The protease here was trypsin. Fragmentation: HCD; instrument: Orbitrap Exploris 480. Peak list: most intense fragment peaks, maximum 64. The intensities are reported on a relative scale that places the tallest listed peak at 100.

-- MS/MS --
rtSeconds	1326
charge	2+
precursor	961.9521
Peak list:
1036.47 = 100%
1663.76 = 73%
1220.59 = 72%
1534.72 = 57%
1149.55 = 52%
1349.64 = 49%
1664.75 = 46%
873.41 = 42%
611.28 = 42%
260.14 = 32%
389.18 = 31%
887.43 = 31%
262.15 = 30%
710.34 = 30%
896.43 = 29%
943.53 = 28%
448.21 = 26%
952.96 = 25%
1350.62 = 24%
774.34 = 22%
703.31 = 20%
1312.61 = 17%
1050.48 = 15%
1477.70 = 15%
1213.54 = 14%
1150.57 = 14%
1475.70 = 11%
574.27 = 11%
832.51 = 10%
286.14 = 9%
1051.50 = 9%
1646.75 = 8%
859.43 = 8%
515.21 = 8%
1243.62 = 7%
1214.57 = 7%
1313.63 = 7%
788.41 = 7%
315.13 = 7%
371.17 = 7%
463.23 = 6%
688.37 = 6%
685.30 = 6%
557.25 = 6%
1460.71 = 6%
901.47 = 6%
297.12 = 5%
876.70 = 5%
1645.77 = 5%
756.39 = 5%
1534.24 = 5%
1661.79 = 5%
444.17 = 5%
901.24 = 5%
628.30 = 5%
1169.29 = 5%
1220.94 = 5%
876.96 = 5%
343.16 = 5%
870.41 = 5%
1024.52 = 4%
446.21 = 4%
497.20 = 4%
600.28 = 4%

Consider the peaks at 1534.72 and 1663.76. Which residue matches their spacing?
Spacing 129.04 -> glutamate (E), residue mass 129.04.

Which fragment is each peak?
- 262.15: y2+ +SR
- 448.21: y4+ +GE
- 611.28: y5+ +Y
- 710.34: y6+ +V
- 873.41: y7+ +Y
- 1036.47: y8+ +Y
- 1149.55: y9+ +I
- 1220.59: y10+ +A
- 1349.64: y11+ +E
- 1477.70: y12+ +Q
- 1534.72: y13+ +G
- 1663.76: y14+ +E
- 896.43: y15++ +K
- 260.14: b2+ +MK
- 389.18: b3+ +E
- 446.21: b4+ +G
- 574.27: b5+ +Q
- 703.31: b6+ +E
- 774.34: b7+ +A
- 887.43: b8+ +I
- 1050.48: b9+ +Y
- 1213.54: b10+ +Y
- 1312.61: b11+ +V
- 1475.70: b12+ +Y
- 1645.77: y14-H2O+
- 1646.75: y14-NH3+
- 371.17: b3-H2O+
- 685.30: b6-H2O+
- 870.41: b8-NH3+
- 859.43: a8+
- 952.96: parent-H2O++
- 297.12: internal EGQ-H2O
- 315.13: internal EGQ
- 444.17: internal EGQE

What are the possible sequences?
  MKEGQEAIYYVYGESR (almost certain, 99%)

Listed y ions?
y2, y4, y5, y6, y7, y8, y9, y10, y11, y12, y13, y14 and y15.